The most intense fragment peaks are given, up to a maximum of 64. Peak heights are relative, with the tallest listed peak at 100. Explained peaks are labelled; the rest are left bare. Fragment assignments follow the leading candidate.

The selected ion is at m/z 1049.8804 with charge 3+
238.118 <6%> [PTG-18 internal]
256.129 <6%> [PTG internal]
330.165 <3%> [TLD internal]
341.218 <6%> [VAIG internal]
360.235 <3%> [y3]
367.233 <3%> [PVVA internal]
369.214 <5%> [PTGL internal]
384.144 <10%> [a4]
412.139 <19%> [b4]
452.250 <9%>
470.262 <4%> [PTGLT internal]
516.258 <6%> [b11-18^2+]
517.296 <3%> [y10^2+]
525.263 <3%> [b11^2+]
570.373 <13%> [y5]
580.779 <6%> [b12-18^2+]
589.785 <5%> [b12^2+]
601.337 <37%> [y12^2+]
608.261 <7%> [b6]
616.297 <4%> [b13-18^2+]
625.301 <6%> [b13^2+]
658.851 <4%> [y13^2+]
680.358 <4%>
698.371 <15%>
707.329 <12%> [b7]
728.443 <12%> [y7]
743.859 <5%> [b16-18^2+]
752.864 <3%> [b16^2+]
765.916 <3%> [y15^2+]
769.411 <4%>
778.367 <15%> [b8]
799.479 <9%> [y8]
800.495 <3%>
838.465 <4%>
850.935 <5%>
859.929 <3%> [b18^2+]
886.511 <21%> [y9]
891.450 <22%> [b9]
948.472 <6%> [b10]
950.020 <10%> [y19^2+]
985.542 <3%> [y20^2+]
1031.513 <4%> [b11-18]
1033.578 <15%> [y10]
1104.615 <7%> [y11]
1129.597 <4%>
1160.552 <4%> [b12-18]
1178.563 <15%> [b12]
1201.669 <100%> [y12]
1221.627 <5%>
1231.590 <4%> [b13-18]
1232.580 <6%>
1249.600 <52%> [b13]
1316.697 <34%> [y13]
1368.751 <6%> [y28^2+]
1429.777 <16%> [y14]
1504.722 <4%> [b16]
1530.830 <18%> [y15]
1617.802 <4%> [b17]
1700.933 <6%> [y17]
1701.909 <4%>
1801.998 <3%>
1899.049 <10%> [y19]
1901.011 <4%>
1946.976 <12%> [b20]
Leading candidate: C(cam)GGHPVVAIGTEAPTGLTLDPAFSAGTPLGKR (confidence 99%)
Molecular formula: C138H223N39O43S
Calculated mass: 3146.6183 Da
Mass error: +0.3 ppm
Cleavages seen: 22 of 31
Measured neutral mass: 3146.619 Da

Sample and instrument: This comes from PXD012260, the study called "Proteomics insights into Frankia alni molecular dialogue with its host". Source species: Frankia alni ACN14a. Proteomic profiling of the nitrogen-fixing actinobacterium Frankia alni ACN14a to define proteins involved in its molecular dialogue with its actinorhizal plant host. Conditions of this sample: strain: ACN14a. Proteins were proteolysed with trypsin. Instrument of acquisition: Q Exactive.